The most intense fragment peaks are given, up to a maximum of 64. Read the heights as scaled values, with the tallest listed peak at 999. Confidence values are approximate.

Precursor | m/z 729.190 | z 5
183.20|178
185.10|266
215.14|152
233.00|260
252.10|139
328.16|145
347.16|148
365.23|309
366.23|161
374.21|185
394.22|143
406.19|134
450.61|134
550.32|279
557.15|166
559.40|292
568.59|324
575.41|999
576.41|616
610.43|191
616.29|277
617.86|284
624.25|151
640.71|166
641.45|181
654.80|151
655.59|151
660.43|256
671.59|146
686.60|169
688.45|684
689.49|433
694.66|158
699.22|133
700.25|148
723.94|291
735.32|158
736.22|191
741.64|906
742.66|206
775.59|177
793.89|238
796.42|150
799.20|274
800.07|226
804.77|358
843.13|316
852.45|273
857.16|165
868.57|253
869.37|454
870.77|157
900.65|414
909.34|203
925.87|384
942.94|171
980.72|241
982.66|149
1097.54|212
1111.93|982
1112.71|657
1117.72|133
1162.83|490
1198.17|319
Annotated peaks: 575.41 [b5] | 1111.93 [y20(2+)] | 741.64 [y7 or y20(3+)] | 688.45 [b6] | 804.77 [y15(2+)] | 365.23 [b3] | 559.40 [b10(2+)] | 617.86 [y12(2+)] | 660.43 [b12(2+) or a6] | 868.57 [y16(2+)] | 1097.54 [y11] | 183.20 [b3(2+)] | 347.16 [b3-H2O] | 394.22 [b7(2+)] | 252.10 [b2] | 406.19 [y4] | 1117.72 [b10]
Sequence: HNIPLIVDNTMATPYLIKPFEHGADIVVHSATK
Probability correct: 99%
PTMs: none; Chemical formula: C166H261N43O47S; Intensity explained: 36%; Species: Methylorubrum extorquens; Neutral mass: 3640.914 Da; Order taken from the database: H1-N2, P4-L5, D8-T10, M11-T13, P14-I17, P19-E21, G23-H29, S30-K33

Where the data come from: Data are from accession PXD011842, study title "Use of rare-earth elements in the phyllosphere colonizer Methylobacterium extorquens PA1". The biological material was derived from Methylorubrum extorquens PA1. Peptides were produced with trypsin as the protease. Fragmentation was carried out by HCD, with Orbitrap Fusion as the instrument. Fragments were measured at unit resolution, so match them within 0.5 m/z.